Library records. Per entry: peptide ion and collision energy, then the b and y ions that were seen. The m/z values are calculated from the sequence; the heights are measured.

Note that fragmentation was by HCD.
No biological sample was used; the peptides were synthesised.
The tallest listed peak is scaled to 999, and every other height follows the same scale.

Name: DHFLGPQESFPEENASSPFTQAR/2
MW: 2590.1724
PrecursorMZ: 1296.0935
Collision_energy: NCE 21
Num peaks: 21
175.119 230 y1
253.093 182 b2
400.162 588 b3
513.246 989 b4
570.267 503 b5
719.383 565 y6
806.416 255 y7
893.448 299 y8
924.421 371 b8
1011.453 260 b9
1011.464 260 y18^2
1039.974 236 y19^2
1078.528 271 y10
1096.516 254 y20^2
1158.521 699 b10
1170.051 689 y21^2
1207.570 176 y11
1238.580 722 y22^2
1384.617 145 b12
1433.666 999 y13
1513.659 201 b13

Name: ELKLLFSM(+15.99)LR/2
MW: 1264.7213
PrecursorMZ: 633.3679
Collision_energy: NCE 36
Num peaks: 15
175.119 174 y1
243.134 28 b2
288.203 42 y2
371.229 70 b3
435.238 29 y3
484.313 264 b4
512.305 128 y8^2
522.270 186 y4
597.397 41 b5
669.339 503 y5
744.465 9 b6
782.423 619 y6
831.497 999 b7
895.507 429 y7
1023.602 86 y8

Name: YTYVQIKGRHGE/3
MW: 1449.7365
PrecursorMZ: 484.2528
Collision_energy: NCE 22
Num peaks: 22
148.060 7 y1
205.082 10 y2
265.118 349 b2
278.135 2 y5^2
342.141 5 y3
342.183 9 y6^2
398.725 8 y7^2
428.182 5 b3
448.747 1 b7^2
462.754 49 y8^2
498.242 2 y4
512.288 140 y9^2
527.250 3 b4
555.263 19 y5
593.820 999 y10^2
623.838 2 b10^2
644.344 456 y11^2
652.349 2 b11^2
655.309 2 b5
683.358 9 y6
796.442 5 y7
924.501 3 y8

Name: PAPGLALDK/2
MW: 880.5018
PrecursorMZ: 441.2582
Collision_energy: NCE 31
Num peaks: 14
147.113 114 y1
169.097 526 b2
262.140 45 y2
357.213 999 y7^2
375.224 75 y3
392.732 35 y8^2
436.255 7 b5
446.261 77 y4
507.293 19 b6
559.345 48 y5
616.366 178 y6
713.419 976 y7
735.404 10 b8
784.456 166 y8

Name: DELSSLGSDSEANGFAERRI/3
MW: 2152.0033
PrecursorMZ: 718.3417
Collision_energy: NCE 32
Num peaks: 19
132.102 29 y1
245.077 831 b2
288.203 21 y2
358.161 188 b3
424.741 44 y7^2
444.304 60 y3
445.193 58 b4
517.281 75 y9^2
532.225 14 b5
625.318 392 y11^2
645.309 15 b6
682.831 77 y12^2
726.347 148 y13^2
754.858 999 y14^2
811.400 309 y15^2
848.474 16 y7
854.916 492 y16^2
898.432 832 y17^2
954.974 199 y18^2

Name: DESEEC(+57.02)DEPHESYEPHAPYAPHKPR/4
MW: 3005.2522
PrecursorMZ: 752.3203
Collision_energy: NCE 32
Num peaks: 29
175.119 29 y1
245.077 555 b2
272.172 126 y2
317.693 55 y5^2
332.109 91 b3
461.151 27 b4
483.269 237 y8^2
518.788 55 y9^2
587.317 38 y10^2
634.378 247 y5
635.844 297 y11^2
639.311 33 y16^3
671.662 114 y17^3
705.415 75 y6
753.019 108 y19^3
806.362 138 y20^3
825.413 85 y14^2
849.377 103 y21^3
868.479 41 y7
889.934 72 y15^2
892.391 32 y22^3
921.401 177 y23^3
958.464 61 y16^2
965.532 999 y8
1006.990 229 y17^2
1036.569 221 y9
1071.511 58 y18^2
1129.025 29 y19^2
1270.680 62 y11

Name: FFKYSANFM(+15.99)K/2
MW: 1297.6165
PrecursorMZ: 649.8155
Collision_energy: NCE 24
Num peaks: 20
147.113 76 y1
294.148 84 y2
295.144 212 b2
423.239 117 b3
441.217 65 y3
502.747 999 y8^2
503.245 437 b8^2
555.260 69 y4
576.281 303 y9^2
586.302 248 b4
626.297 107 y5
673.334 54 b5
713.329 420 y6
744.372 33 b6
858.414 39 b7
876.392 813 y7
1004.487 336 y8
1005.483 190 b8
1151.555 21 y9
1152.518 39 b9

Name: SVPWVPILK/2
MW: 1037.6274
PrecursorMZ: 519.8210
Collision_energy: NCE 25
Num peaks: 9
147.113 7 y1
187.108 31 b2
260.197 4 y2
426.771 999 y7^2
470.334 27 y4
476.305 1 y8^2
569.402 31 y5
755.481 30 y6
852.534 130 y7

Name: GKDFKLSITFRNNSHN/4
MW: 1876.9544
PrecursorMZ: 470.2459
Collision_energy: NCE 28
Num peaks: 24
133.061 413 y1
186.124 228 b2
270.120 57 y2
288.661 22 b5^2
301.151 257 b3
345.203 195 b6^2
371.173 26 y6^2
388.719 87 b7^2
444.707 78 y7^2
448.219 144 b4
469.930 134 b12^3
477.588 103 y12^3
495.231 557 y8^2
526.611 464 y13^3
551.773 317 y9^2
564.953 923 y14^3
576.314 170 b5
582.641 60 b15^3
595.289 999 y10^2
651.831 556 y11^2
689.398 41 b6
715.879 80 y12^2
761.412 33 b13^2
804.928 96 b14^2

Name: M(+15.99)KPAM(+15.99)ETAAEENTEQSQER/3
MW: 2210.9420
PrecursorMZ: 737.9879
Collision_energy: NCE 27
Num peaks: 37
175.119 173 y1
276.138 333 b2
304.162 255 y2
360.656 51 b6^2
388.680 62 y6^2
411.180 140 b7^2
432.220 218 y3
439.204 60 y7^2
446.699 375 b8^2
482.217 386 b9^2
496.226 84 y8^2
519.252 704 y4
546.739 467 b10^2
591.263 56 b5
611.260 307 b11^2
647.311 999 y5
660.787 53 y11^2
668.281 293 b12^2
696.305 58 y12^2
718.805 409 b13^2
720.305 152 b6
776.353 919 y6
783.327 164 b14^2
821.353 158 b7
847.356 73 b15^2
877.401 614 y7
890.872 68 b16^2
892.390 340 b8
963.427 345 b9
991.444 762 y8
1092.470 283 b10
1120.487 426 y9
1221.513 219 b11
1249.529 208 y10
1320.566 107 y11
1335.556 141 b12
1391.603 76 y12

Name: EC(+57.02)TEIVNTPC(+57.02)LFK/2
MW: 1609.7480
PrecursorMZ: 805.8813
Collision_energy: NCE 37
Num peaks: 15
147.113 102 y1
290.081 259 b2
294.181 171 y2
391.128 163 b3
407.265 161 y3
520.171 95 b4
567.296 105 y4
633.255 9 b5
664.349 999 y5
765.396 204 y6
879.439 273 y7
978.508 304 y8
1091.592 121 y9
1220.634 44 y10
1321.682 39 y11

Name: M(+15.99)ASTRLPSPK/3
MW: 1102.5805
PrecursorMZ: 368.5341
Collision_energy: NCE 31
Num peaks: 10
147.113 353 y1
214.629 147 y4^2
219.080 70 b2
244.166 999 y2
331.198 239 y3
349.221 37 y6^2
399.745 147 y7^2
428.250 265 y4
443.261 465 y8^2
478.780 336 y9^2